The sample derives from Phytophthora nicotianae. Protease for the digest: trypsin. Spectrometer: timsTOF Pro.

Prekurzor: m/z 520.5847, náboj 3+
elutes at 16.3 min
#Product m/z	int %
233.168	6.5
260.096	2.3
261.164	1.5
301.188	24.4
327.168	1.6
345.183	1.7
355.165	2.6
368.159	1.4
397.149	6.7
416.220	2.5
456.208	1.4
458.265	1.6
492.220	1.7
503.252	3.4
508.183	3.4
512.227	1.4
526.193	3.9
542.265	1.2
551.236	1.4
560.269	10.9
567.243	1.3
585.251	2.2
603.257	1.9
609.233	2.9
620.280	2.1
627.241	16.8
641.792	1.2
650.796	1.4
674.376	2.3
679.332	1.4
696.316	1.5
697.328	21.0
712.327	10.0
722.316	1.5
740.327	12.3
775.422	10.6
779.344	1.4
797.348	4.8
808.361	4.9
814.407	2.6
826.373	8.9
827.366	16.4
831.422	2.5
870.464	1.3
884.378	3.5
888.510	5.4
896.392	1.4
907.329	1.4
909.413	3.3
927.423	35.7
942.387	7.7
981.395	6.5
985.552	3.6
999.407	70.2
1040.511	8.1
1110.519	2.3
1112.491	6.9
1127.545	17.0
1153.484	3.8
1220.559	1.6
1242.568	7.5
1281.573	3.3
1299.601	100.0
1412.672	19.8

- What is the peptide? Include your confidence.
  {"FIGDSITEHGSDPGK": "99%"}

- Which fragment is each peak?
  233.168 a2 | 261.164 b2 | 301.188 y3 | 368.159 internal TEH | 397.149 internal HGSD | 416.220 y4 | 503.252 y5 | 542.265 y6-H2O | 560.269 y6 | 641.792 y13-NH3^2 | 679.332 y7-H2O | 697.328 y7 | 808.361 y8-H2O | 826.373 y8 | 909.413 y9-H2O | 927.423 y9 | 1040.511 y10 | 1110.519 y11-NH3 | 1127.545 y11 | 1242.568 y12 | 1281.573 y13-H2O | 1299.601 y13 | 1412.672 y14

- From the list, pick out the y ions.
  y3, y4, y5, y6, y7, y8, y9, y10, y11, y12, y13 and y14.

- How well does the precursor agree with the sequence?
  Error +3.8 ppm vs. calculated m/z 520.5827.